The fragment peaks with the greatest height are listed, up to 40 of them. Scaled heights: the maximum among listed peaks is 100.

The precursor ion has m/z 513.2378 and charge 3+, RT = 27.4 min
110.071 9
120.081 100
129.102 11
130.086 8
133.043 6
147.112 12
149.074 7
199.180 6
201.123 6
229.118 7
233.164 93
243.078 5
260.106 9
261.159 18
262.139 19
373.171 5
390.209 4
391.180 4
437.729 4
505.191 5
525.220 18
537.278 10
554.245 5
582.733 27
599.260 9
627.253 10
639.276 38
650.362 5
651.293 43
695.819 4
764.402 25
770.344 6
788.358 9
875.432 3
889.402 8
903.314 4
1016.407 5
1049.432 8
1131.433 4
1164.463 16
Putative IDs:
1. FIIDC[Carbamidomethyl]THPYEDK	high
Formula: C69H100N16O22S; Theoretical neutral mass: 1536.6919 Da; Backbone bonds with an ion: 11 of 11; Precursor neutral mass: 1536.692 Da; Order not fixed by the main ion series: none
What each peak is: 110.07 is Imm-H; 120.08 is Imm-F; 129.10 is y1-H2O; 130.09 is y1-NH3; 133.04 is Imm-C(cam); 147.11 is y1; 201.12 is int ID-CO; 229.12 is int ID; 233.16 is a2; 261.16 is b2; 262.14 is y2; 373.17 is y3-H2O; 391.18 is y3; 505.19 is int PYED; 525.22 is y8 2+; 554.25 is y4; 582.73 is y9 2+; 639.28 is y10 2+; 651.29 is y5; 695.82 is y11 2+; 770.34 is y6-H2O; 788.36 is y6; 889.40 is y7; 1049.43 is y8; 1164.46 is y9

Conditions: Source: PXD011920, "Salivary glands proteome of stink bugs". Recorded for this sample: material: salivary glands (mature females); extract: soluble protein, trypsin digest. Proteins were digested with trypsin. Instrument: Q Exactive Plus.